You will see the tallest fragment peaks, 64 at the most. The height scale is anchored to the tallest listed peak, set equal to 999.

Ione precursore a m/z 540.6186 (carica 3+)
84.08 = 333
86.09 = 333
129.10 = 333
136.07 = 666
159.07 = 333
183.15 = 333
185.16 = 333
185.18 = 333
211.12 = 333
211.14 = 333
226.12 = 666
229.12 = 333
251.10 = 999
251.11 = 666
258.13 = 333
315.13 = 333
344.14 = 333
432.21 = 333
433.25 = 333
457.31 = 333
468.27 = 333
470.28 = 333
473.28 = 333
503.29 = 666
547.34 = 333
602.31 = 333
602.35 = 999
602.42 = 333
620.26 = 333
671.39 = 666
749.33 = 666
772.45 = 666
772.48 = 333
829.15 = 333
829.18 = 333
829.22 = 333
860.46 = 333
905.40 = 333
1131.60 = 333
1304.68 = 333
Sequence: DYPLMEVGIVELNK [99%]
Elemental formula: C73H118N16O23S
Mass error: +3.9 ppm
Bond coverage: 7 of 13
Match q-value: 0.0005
From protein: Catalase (katA, P77872)
Taxon: Helicobacter pylori
Precursor neutral mass: 1618.834 Da
Residues whose order the peaks leave open: D1-Y2, P3-L4, M5-E6, E11-K14
Marked peaks: L/I immonium (86.09), Y immonium (136.07), a(2) (251.11), y(4) (503.29), y(5) (602.35), y(12)++ (671.39), b(6) (749.33), y(7) (772.45), b(8) (905.40), y(10) (1131.60)

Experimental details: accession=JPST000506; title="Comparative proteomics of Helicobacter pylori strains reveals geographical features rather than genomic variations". The sample: organism: Helicobacter pylori. The digesting enzyme was trypsin.